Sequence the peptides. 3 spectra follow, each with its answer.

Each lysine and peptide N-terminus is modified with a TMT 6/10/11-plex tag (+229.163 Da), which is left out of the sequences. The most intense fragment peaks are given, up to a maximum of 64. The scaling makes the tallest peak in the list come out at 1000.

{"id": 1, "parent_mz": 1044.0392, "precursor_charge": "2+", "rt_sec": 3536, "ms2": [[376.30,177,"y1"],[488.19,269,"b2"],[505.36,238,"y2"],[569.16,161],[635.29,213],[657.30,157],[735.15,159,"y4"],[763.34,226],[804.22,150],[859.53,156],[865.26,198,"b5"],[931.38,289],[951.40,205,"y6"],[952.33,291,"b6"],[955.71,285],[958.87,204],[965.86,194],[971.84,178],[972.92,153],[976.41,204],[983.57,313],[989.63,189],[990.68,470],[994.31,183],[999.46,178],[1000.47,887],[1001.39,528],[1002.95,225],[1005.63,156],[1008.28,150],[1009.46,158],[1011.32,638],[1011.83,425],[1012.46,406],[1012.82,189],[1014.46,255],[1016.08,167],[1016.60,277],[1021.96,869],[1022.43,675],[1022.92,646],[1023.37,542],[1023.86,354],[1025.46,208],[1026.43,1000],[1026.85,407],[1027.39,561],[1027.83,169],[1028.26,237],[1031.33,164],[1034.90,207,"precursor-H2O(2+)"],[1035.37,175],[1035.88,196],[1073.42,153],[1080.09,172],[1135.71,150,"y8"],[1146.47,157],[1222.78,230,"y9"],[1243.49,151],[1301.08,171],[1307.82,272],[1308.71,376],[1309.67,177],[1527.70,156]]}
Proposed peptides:
#1 EEYITSALESTEEK 90%
Cleavages seen: 7 of 13; Neutral mass: 2086.064 Da

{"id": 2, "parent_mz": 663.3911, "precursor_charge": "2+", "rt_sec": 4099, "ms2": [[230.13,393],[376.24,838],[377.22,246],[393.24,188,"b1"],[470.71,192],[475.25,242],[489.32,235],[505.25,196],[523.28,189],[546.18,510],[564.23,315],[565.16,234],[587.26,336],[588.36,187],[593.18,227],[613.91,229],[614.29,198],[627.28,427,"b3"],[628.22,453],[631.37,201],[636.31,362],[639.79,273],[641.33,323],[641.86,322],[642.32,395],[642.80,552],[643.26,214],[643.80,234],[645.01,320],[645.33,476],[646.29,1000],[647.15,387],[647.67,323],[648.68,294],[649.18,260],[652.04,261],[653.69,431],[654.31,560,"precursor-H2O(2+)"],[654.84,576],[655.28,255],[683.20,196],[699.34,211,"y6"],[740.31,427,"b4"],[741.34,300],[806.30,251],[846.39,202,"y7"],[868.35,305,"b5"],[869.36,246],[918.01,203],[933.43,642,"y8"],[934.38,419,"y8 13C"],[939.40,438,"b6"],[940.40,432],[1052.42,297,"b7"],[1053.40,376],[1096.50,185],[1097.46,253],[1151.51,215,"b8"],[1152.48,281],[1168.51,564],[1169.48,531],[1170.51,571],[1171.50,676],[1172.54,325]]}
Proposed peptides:
#1 YSFIQALVR 99%
Cleavages seen: 8 of 8; Neutral mass: 1324.768 Da

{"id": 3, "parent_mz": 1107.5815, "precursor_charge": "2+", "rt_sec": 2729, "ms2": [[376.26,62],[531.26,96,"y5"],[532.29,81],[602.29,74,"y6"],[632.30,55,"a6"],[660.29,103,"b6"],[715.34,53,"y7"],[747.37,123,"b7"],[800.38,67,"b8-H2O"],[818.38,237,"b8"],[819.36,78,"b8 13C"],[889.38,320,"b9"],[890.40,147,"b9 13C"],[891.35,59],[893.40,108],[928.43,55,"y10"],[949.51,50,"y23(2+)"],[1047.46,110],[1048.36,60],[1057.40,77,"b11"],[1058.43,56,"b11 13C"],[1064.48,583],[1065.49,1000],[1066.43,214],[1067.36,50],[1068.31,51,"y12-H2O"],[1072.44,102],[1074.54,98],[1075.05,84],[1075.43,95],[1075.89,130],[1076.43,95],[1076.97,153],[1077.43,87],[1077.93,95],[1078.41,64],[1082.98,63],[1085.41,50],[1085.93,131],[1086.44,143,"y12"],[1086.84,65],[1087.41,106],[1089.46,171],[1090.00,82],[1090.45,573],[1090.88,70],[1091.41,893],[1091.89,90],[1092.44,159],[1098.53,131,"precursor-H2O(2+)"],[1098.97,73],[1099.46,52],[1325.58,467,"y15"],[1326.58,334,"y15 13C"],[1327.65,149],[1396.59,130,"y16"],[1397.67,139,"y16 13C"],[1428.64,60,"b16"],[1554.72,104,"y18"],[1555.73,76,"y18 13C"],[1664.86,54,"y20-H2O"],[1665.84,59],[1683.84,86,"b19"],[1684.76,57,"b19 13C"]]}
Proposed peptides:
#1 SGASGASAAPAASAAAALAPSATR 99%
Cleavages seen: 12 of 23; Neutral mass: 2213.148 Da

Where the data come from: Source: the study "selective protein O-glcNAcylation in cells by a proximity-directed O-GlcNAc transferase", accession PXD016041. Biological source: Homo sapiens. Peptides were generated by digestion with trypsin. These are CID spectra acquired on LTQ Orbitrap. Low-resolution MS/MS; allow 0.5 m/z on fragment masses.